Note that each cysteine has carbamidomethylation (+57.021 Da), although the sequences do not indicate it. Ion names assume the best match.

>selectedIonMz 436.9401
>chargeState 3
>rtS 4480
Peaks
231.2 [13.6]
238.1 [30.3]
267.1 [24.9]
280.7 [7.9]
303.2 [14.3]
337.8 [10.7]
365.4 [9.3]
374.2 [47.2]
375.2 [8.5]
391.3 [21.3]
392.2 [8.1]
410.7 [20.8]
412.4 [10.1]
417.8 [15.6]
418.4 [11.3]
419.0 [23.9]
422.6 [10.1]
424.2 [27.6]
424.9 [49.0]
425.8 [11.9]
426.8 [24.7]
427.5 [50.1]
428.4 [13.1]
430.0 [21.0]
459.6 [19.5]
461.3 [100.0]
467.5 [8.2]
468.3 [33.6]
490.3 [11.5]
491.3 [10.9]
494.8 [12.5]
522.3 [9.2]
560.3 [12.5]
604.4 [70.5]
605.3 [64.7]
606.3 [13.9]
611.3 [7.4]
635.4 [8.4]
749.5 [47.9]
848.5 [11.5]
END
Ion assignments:
m/z 522.3: y(4)
m/z 635.4: y(5) +I
m/z 337.8: b(5)^2
m/z 391.3: y(3)-H2O
Suggested sequence: RIKYLILDFK [fairly confident]
Chemical formula: C64H105N15O14 | Mass error: +1.5 ppm | Backbone bonds with an ion: 2 of 9 | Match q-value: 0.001 | From protein: Vacuolar basic amino acid transporter VSB1 (VSB1, P53273) | Organism: Saccharomyces cerevisiae | Precursor neutral mass: 1307.798 Da | Stretches of unproven order: R1-L5, L7-K10

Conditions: The analysed material came from Saccharomyces cerevisiae. Sample details: material: daughter cells; treatment: alpha-factor synchronization; time: one cell cycle after G1 release; fraction: fraction 23. The enzyme used for digestion was trypsin. The experiment used LTQ Orbitrap as its mass spectrometer. Fragment m/z values are accurate only to about 0.5.